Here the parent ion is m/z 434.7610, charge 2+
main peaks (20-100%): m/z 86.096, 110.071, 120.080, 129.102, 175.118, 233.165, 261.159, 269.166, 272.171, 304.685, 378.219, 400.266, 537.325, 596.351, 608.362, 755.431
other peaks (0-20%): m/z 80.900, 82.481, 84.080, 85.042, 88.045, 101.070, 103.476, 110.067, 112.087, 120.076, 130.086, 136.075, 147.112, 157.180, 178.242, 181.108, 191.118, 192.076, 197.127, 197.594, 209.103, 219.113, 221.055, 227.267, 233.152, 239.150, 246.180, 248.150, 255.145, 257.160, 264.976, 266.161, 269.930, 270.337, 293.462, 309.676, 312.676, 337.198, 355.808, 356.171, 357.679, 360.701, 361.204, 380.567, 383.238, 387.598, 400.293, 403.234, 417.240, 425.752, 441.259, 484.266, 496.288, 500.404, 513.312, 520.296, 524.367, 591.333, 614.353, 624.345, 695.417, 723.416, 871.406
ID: IFAHKPR (0.99)
PTMs: none; Formula: C41H65N13O8; Backbone bonds with an ion: 6 of 6; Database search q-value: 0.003; Precursor neutral mass: 867.507 Da; Specificity: one end was not made by the enzyme
Explained peaks:
84.080,imm. K-NH3
86.096,imm. L/I
110.071,imm. H
112.087,imm. R-NH3
120.080,imm. F
175.118,y1
181.108,AH-CO internal
191.118,FA-CO internal
209.103,AH internal
219.113,FA internal
233.165,a2
255.145,y2-NH3
261.159,b2
266.161,HK internal
269.166,y4^2
272.171,y2
304.685,y5^2
337.198,AHK internal
356.171,FAH internal
378.219,y6^2
383.238,y3-NH3
400.266,y3
425.752,precursor-H2O^2
484.266,FAHK internal
520.296,y4-NH3
537.325,y4
591.333,y5-NH3
608.362,y5
755.431,y6

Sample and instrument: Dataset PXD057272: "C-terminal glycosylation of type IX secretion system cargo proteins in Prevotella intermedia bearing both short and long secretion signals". Sample source (organism): Prevotella intermedia ATCC 25611 = DSM 20706. Sample conditions: strain: ATCC 25611; medium: brain-heart infusion and tryptic soy broth with hemin, vitamin K and cysteine; time: 24 h growth. The proteins were cleaved with trypsin. The instrument was Orbitrap Fusion Lumos.